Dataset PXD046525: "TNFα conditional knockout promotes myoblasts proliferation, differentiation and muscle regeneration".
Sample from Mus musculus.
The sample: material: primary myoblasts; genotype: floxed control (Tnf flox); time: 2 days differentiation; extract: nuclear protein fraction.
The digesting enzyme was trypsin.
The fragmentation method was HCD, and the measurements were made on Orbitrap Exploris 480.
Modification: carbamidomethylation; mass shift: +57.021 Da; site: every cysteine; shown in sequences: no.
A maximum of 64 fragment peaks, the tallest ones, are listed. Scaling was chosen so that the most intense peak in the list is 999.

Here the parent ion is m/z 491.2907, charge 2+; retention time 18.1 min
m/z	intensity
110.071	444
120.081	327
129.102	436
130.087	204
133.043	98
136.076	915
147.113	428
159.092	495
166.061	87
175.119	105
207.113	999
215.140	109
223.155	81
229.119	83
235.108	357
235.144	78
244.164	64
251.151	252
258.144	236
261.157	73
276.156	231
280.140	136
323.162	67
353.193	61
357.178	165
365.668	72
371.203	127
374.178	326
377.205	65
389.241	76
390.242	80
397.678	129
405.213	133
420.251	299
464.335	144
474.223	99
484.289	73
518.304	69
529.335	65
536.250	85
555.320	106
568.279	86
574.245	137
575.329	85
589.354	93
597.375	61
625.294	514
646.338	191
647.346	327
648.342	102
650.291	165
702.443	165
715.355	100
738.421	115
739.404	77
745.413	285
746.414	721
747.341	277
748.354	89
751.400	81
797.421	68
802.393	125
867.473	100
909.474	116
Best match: AAHLTVIEK (prob. 99%)
Chemical formula: C44H76N12O13 | Theoretical neutral mass: 980.5655 Da | Precursor mass error: +1.4 ppm | Explained intensity: 23% | Cleavages seen: 6 of 8 | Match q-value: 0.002 | Cleavage: one end was not made by the enzyme
Fragment matches:
- imm H, 110.071
- y1-H2O, 129.102
- y1, 147.113
- y7²⁺, 420.251
- y2-H2O, 258.144
- y2, 276.156
- y1-NH3, 130.087
- y6, 702.443
- b3, 280.140
- y5, 589.354
- b6-H2O, 575.329
- y3, 389.241